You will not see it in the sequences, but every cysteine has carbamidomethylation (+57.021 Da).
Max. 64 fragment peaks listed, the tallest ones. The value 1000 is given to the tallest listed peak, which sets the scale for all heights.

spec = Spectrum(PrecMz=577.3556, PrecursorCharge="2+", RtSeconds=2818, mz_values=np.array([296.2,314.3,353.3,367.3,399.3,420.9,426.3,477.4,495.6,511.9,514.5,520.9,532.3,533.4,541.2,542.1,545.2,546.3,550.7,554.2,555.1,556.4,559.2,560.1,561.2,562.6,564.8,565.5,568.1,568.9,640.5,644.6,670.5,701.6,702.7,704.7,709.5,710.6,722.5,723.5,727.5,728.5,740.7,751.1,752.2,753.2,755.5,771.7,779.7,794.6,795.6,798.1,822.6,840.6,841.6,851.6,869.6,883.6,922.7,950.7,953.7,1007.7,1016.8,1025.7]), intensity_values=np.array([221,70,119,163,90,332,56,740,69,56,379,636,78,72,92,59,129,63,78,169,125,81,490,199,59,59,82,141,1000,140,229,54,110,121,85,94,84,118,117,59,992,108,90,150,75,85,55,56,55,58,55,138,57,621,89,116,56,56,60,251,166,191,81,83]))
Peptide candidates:
- LSIIGRPNVGK, 0.99
Modifications: none | Chemical formula: C51H92N16O14 | Theoretical neutral mass: 1152.6979 Da | Precursor error: -1.1 ppm | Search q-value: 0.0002 | Species: Staphylococcus aureus | Order not fixed by the main ion series: P7-N8
Peak identities:
  296.2 b3-H2O
  314.3 b3
  399.3 y4-H2O or a4
  420.9 y8(2+)
  477.4 y9(2+)
  511.9 y10-H2O(2+)
  514.5 y5
  520.9 y10(2+)
  568.1 precursor-H2O(2+)
  640.5 b6
  670.5 y6
  727.5 y7
  728.5 y7 13C
  822.6 y8-H2O
  840.6 y8
  841.6 y8 13C
  851.6 b8
  922.7 a9
  950.7 b9
  953.7 y9
  1007.7 b10

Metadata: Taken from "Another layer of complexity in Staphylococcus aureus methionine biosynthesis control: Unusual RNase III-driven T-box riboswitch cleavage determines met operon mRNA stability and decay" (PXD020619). The sample under study is from Staphylococcus aureus subsp. aureus str. Newman. Protein cleavage by trypsin. How were the ions fragmented? By CID. Low-resolution MS/MS; allow 0.5 m/z on fragment masses.